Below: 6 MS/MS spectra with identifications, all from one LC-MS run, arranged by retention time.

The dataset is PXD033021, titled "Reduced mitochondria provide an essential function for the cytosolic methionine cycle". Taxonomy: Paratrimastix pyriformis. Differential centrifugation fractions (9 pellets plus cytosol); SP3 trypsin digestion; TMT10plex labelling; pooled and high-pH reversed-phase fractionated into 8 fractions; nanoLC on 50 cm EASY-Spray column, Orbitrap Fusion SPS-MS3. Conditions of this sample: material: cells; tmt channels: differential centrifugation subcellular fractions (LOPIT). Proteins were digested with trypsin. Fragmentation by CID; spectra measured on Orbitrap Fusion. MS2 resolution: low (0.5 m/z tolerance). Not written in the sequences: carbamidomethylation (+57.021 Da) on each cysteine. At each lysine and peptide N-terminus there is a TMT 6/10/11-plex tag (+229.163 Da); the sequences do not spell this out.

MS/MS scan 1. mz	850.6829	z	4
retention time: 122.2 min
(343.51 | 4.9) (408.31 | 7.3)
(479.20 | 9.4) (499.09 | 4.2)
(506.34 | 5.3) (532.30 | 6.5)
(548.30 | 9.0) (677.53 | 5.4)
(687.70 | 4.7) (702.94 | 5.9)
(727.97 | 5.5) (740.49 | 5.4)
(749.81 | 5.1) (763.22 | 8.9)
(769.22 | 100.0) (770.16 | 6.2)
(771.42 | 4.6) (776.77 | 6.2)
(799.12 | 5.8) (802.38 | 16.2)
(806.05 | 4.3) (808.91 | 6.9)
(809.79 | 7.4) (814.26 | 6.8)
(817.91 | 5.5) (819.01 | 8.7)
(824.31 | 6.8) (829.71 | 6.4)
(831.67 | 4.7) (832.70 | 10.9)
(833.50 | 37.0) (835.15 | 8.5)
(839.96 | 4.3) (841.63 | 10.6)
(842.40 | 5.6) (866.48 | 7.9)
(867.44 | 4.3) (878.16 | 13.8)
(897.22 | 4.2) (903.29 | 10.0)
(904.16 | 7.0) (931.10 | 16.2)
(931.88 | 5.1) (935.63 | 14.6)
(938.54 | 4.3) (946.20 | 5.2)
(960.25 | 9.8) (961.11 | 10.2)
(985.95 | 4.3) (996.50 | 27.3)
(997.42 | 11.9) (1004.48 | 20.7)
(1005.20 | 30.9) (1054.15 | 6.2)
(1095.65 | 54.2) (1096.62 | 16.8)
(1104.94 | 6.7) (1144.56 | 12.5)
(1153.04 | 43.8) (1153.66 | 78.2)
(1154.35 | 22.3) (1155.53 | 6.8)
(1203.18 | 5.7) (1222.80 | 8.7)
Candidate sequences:
1. EFPTEYVPTVFENYTCHVPVNDKR [99%]
Modifications: only the fixed ones; Precursor mass error: +0.4 ppm; Share of listed intensity explained: 48%; Protein: Rho-related protein racB (PAPYR_7074, A0ABQ8UFD9); Residues the ladder does not order: E1-F2, P3-E5, P8-T9, N13-Y14, T15-V18, P19-D22, K23-R24
Fragment matches: y2 at 532.30; y6 2+ at 479.20; y10 2+ at 727.97; y12 2+ at 866.48; y13 2+ at 931.10; y14 2+ at 1004.48; y15 2+ at 1054.15; y17 2+ at 1153.04; y17 3+ at 769.22; y18 3+ at 802.38; b2 at 506.34; b5 at 833.50; b6 at 996.50; b7 at 1095.65; b7 2+ at 548.30; b12 2+ at 835.15; b6 iso1 at 997.42; b7 iso1 at 1096.62

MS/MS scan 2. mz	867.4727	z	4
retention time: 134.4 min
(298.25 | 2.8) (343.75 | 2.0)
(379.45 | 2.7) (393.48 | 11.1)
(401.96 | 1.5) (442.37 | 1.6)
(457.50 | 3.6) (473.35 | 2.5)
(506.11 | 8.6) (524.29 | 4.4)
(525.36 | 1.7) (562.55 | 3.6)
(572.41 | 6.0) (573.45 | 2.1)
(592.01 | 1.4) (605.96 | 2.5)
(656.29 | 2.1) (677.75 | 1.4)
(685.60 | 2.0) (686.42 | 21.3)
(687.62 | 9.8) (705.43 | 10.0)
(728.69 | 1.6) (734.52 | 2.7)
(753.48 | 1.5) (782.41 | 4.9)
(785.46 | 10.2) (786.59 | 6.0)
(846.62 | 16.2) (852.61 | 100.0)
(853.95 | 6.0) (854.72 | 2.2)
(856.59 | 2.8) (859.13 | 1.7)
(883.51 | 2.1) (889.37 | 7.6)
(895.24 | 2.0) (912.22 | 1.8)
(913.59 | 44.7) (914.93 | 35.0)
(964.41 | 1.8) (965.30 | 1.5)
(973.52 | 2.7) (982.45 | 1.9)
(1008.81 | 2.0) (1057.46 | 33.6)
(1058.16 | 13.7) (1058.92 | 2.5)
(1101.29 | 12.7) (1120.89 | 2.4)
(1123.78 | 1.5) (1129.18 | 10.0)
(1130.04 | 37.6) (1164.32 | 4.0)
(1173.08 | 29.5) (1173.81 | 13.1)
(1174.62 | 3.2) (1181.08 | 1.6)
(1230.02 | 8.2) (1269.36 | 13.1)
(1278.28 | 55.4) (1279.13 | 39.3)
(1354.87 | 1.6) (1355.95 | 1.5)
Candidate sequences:
1. WGVNVQPLSGSPANFEVYNALLKPHDR [99%]
Modifications: only the fixed ones; Precursor mass error: +1.6 ppm; Share of listed intensity explained: 49%; Protein: Serine hydroxymethyltransferase (PAPYR_1430, M4QUY1); Residues the ladder does not order: W1-G2, P7-L8, G10-S11, P12-K23, P24-R27
Fragment matches: y4 at 524.29; y16 2+ at 1057.46; y16 3+ at 705.43; y18 2+ at 1129.18; y19 2+ at 1173.08; y19 3+ at 782.41; y21 3+ at 852.61; b2 at 473.35; b3 at 572.41; b4 at 686.42; b5 at 785.46; b5 2+ at 393.48; b6 at 913.59; b15-H2O 2+ at 883.51; b7 2+ or y4-H2O at 506.11; y4 iso1 at 525.36; b3 iso1 at 573.45; b4 iso1 at 687.62; b5 iso1 at 786.59

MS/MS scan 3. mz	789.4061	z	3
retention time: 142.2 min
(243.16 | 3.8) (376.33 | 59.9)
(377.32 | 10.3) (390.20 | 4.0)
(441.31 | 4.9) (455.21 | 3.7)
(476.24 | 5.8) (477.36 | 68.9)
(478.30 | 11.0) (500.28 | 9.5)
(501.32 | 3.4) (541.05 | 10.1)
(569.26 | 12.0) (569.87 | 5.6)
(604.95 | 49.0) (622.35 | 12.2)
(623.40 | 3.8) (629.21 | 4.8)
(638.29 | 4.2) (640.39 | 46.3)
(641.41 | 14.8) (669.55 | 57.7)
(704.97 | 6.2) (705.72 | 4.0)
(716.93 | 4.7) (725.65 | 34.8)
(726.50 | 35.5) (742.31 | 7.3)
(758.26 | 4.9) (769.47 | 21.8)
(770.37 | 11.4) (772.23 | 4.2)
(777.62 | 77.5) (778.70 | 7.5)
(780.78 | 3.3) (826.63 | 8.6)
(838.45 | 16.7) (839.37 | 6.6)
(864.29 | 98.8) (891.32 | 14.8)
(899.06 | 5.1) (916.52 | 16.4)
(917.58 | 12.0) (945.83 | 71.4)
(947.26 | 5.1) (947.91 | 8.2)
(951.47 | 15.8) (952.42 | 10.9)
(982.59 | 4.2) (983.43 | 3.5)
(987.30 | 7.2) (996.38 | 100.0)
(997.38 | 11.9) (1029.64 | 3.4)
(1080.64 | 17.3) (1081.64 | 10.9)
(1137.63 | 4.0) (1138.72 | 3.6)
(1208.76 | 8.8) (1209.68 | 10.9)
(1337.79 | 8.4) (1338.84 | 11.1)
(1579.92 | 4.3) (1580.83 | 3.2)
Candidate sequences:
1. CDGYILEGAELEFYTK [99%]
Modifications: only the fixed ones; Precursor mass error: +2.0 ppm; Share of listed intensity explained: 75%; Protein: 40S ribosomal protein S8 (PAPYR_8712, A0ABQ8UH82); Residues the ladder does not order: D2-I5
Fragment matches: y1 at 376.33; y2 at 477.36; y3 at 640.39; y5 at 916.52; y6 at 1029.64; b1 at 390.20; b5 at 838.45; b6 at 951.47; b6 2+ at 476.24; b7 at 1080.64; b7 2+ at 541.05; b8 at 1137.63; b8 2+ at 569.26; b9 at 1208.76; b9 2+ at 604.95; b10 at 1337.79; b10 2+ at 669.55; b11 2+ at 725.65; b12 at 1579.92; b13 2+ at 864.29; b14 2+ at 945.83; b15 2+ at 996.38; y3-H2O at 622.35; y4-H2O at 769.47; b11-H2O 2+ at 716.93; y1 iso1 at 377.32; y2 iso1 at 478.30; y3 iso1 at 641.41; y4-H2O iso1 at 770.37; b5 iso1 at 839.37; y5 iso1 at 917.58; b6 iso1 at 952.42; b7 iso1 at 1081.64; b8 iso1 at 1138.72; b12 iso1 at 1580.83

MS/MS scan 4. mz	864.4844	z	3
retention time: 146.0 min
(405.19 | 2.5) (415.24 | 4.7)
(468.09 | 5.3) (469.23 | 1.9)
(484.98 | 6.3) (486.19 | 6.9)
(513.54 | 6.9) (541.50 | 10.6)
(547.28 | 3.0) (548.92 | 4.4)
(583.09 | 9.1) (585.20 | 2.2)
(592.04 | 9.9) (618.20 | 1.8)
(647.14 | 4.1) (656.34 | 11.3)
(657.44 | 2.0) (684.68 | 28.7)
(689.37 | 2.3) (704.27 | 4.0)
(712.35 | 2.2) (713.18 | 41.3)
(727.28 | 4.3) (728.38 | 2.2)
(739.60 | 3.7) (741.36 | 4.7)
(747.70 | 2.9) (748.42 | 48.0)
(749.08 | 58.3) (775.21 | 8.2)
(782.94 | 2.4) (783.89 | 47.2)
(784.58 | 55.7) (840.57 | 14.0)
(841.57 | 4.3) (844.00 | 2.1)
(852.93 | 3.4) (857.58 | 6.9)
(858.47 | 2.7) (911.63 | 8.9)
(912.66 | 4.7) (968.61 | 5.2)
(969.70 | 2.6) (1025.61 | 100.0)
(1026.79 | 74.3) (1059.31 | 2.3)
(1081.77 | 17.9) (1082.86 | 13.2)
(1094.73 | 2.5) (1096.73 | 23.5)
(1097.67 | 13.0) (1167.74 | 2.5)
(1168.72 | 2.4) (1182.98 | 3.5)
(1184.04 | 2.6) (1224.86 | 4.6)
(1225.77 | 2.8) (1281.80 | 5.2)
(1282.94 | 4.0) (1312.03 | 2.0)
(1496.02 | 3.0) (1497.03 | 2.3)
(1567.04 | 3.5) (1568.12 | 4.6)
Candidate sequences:
1. VALDIVAGLTQGGAAPAPAAAAATER [99%]
Modifications: only the fixed ones; Precursor mass error: +1.2 ppm; Share of listed intensity explained: 68%; Protein: NAD(P) transhydrogenase, mitochondrial (PAPYR_8461, B0F474); Residues the ladder does not order: V1-V6, P16-A17, P18-A19, T24-R26
Fragment matches: y3 at 405.19; y5 at 547.28; y7 at 689.37; y9 at 857.58; y11 at 1025.61; y12 2+ at 548.92; y13 at 1167.74; y15 at 1281.80; b6 at 840.57; b7 at 911.63; b8 at 968.61; b9 at 1081.77; b9 2+ at 541.50; b10 2+ at 592.04; b12 2+ at 684.68; b13 2+ at 713.18; b14 at 1496.02; b14 2+ at 748.42; b15 at 1567.04; b15 2+ at 783.89; b14-H2O 2+ at 739.60; b15-H2O 2+ at 775.21; y12 or y24 2+ at 1096.73; b6 iso1 at 841.57; y9 iso1 at 858.47; b7 iso1 at 912.66; b8 iso1 at 969.70; y11 iso1 at 1026.79; b9 iso1 at 1082.86; y15 iso1 at 1282.94; b14 iso1 at 1497.03

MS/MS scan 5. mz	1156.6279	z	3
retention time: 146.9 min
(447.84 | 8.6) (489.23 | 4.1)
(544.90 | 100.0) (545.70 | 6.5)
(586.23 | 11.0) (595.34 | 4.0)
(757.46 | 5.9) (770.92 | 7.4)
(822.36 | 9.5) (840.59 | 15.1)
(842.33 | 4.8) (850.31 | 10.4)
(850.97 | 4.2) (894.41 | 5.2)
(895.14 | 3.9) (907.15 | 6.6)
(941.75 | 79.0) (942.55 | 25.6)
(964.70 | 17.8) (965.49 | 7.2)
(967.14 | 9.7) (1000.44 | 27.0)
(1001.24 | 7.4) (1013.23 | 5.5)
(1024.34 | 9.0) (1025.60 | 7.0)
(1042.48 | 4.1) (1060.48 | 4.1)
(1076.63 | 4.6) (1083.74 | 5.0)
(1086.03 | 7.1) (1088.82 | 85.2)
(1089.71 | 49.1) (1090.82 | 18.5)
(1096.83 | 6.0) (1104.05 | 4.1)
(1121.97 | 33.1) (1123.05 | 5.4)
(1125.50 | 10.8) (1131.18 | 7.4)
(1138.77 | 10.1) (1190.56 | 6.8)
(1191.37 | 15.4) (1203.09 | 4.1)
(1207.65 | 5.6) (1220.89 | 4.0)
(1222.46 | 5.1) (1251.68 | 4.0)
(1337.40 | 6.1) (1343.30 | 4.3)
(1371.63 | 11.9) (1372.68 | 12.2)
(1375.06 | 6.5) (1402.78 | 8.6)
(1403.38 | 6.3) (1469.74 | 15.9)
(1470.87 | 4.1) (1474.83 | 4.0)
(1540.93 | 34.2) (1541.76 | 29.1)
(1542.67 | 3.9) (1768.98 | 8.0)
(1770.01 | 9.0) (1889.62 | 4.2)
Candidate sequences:
1. VVEEAPAVAMDGAAPMPLGSSGLPPPPNPIK [90%]
Modifications: only the fixed ones; Precursor mass error: +0.3 ppm; Share of listed intensity explained: 56%; Protein: MIP plasma membrane transporter (PAPYR_2035, A0ABQ8UVS4); Residues the ladder does not order: V1-A5, P6-V8, A9-M10, D11-A13, P15-M16, P17-L23, P26-N28, I30-K31
Fragment matches: y2 at 489.23; y3 at 586.23; y6 at 894.41; y6 2+ at 447.84; y8 at 1088.82; y8 2+ at 544.90; y15 2+ at 850.31; y17 2+ at 964.70; y18 2+ at 1000.44; y21 2+ at 1121.97; b5 at 757.46; b8 at 1024.34; b13 at 1469.74; b14 at 1540.93; b16 at 1768.98; b23 2+ at 1190.56; y16-H2O 2+ at 907.15; b22-H2O 2+ or b22-NH3 2+ at 1125.50; y8 iso1 at 1089.71; b13 iso1 at 1470.87; b14 iso1 at 1541.76; b16 iso1 at 1770.01

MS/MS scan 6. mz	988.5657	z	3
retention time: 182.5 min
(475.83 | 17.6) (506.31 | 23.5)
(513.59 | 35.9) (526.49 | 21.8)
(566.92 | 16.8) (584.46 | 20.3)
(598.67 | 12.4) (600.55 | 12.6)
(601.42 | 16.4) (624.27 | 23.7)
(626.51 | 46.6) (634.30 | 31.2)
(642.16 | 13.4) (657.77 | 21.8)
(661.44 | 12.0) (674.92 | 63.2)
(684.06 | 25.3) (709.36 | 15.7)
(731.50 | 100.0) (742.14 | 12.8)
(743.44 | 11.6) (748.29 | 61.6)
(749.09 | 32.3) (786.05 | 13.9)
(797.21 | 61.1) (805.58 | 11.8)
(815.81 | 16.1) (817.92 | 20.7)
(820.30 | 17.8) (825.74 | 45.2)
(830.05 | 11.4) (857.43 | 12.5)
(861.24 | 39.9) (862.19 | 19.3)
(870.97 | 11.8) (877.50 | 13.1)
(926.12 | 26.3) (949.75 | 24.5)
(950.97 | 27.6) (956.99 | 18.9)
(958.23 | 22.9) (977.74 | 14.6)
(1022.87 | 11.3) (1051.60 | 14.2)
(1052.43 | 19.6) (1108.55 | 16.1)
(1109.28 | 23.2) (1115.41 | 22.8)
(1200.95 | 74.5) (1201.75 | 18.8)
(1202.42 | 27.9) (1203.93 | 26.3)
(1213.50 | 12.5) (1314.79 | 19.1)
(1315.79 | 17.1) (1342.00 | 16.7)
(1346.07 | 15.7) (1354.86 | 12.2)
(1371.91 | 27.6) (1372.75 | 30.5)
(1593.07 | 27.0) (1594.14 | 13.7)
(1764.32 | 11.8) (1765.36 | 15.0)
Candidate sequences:
1. LVALPNLTDLSLIGNPIEINAGPAYR [90%]
Modifications: only the fixed ones; Precursor mass error: +2.0 ppm; Share of listed intensity explained: 40%; Protein: Dynein axonemal light chain 1 (PAPYR_10547, A0ABQ8U8J6); Residues the ladder does not order: L1-A3, P5-T8, D9-I13, P16-E18, A21-G22, P23-R26
Fragment matches: y4 at 506.31; y6 at 634.30; y7 at 748.29; y8 at 861.24; y11 at 1200.95; y12 at 1314.79; y13 at 1371.91; y18 2+ at 956.99; b3 at 513.59; b4 at 626.51; b8 at 1051.60; b13 at 1593.07; b13 2+ at 797.21; b14 2+ at 825.74; b18 2+ at 1052.43; y8 iso1 at 862.19; y11 iso1 at 1201.75; y12 iso1 at 1315.79; b13 iso1 at 1594.14